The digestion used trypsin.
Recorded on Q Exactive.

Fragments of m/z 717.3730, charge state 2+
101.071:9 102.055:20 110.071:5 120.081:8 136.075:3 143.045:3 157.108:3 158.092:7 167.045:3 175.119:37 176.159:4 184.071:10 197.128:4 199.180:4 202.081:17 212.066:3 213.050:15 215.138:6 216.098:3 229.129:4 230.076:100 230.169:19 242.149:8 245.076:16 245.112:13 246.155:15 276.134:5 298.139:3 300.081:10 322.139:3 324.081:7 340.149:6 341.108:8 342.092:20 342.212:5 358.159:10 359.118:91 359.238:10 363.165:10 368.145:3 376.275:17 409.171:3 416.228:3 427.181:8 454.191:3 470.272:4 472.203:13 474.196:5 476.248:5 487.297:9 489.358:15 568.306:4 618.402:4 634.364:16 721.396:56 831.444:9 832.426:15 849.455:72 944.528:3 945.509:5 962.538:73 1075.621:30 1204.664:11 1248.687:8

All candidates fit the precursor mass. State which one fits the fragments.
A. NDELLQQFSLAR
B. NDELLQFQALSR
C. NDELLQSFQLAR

Candidate C. Totals of matched b and y ions: 11 for A, 9 for B and 13 for C.

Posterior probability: 0.99
What each peak is:
b2 230.076
b3 359.118
y8 962.538
y7 849.455
y6 721.396
y1 175.119
y9 1075.621
E immonium 102.055
b3-NH3 342.092
a2 202.081
int DE 245.076
y5 634.364
y2 246.155
y7-NH3 832.426
b2-NH3 213.050
b4 472.203
y10 1204.664
y3 359.238
int QSF 363.165
int DEL 358.159
y4 487.297
y7-H2O 831.444
Q immonium 101.071
int LQ 242.149
b3-H2O 341.108
F immonium 120.081
y1-NH3 158.092
int DEL-H2O 340.149
int FQ 276.134
y3-NH3 342.212
int LQSF 476.248
y8-NH3 945.509
y2-NH3 229.129
y4-NH3 470.272
int QS 216.098
y7-H2O++ 416.228
b2-H2O 212.066
y8-H2O 944.528
y1-H2O 157.108
b4-H2O 454.191